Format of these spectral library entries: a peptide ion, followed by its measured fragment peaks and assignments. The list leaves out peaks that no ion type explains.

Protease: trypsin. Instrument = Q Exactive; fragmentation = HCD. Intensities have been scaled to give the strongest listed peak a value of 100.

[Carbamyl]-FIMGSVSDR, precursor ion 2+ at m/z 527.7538
187.11: 3.8 "int(SV)"
191.08: 64.9 "b1"
258.09: 5.2 "int(MGS-H2O)"
273.12: 5.1 "y2-NH3"
276.10: 5.5 "int(MGS)"
276.17: 2.3 "a2"
304.17: 19.1 "b2"
360.15: 13.0 "y3-NH3"
377.18: 9.7 "y3"
476.24: 6.8 "y4"
563.28: 13.4 "y5"
602.29: 7.5 "y6-H2O"
620.30: 89.5 "y6"
733.33: 9.9 "y7-H2O"
734.31: 6.7 "y7-NH3"
751.34: 100.0 "y7"
864.42: 17.2 "y8"
Confidence: strong, 90%

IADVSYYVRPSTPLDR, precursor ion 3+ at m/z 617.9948
183.15: 32.3 "int(PL-CO)"
185.13: 38.4 "b2"
187.11: 39.1 "int(VS)"
211.14: 12.8 "int(PL)"
215.10: 13.7 "int(DV)"
223.11: 18.3 "int(SY-CO)"
251.10: 8.0 "int(SY)"
273.12: 14.4 "y2-NH3"
300.16: 47.5 "b3"
414.17: 7.3 "int(SYY)"
483.25: 10.9 "y4-NH3"
500.28: 18.0 "y4"
602.33: 17.9 "y10++"
683.86: 19.7 "y11++"
727.38: 90.2 "y12++"
776.91: 100.0 "y13++"
785.42: 77.4 "y7"
834.42: 94.1 "y14++"
861.43: 6.8 "y15-NH3++"
869.94: 83.9 "y15++"
893.44: 6.2 "b8-H2O"
924.49: 22.4 "y8-NH3"
1023.55: 22.5 "y9-NH3"
1186.63: 20.8 "y10-NH3"
Confidence: very strong, 99%

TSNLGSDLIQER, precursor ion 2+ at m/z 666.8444
189.09: 4.7 "b2"
258.15: 8.8 "int(LGS)"
285.12: 6.0 "b3-H2O"
303.13: 9.0 "b3"
371.19: 4.5 "int(IQE)"
415.20: 4.9 "y3-NH3"
432.22: 7.6 "y3"
542.25: 4.6 "b6-H2O"
545.31: 15.7 "y4"
657.83: 5.7 "precursor-H2O++"
658.39: 46.9 "y5"
773.42: 18.3 "y6"
860.44: 25.1 "y7"
917.47: 100.0 "y8"
1030.55: 16.2 "y9"
Confidence: very strong, 99%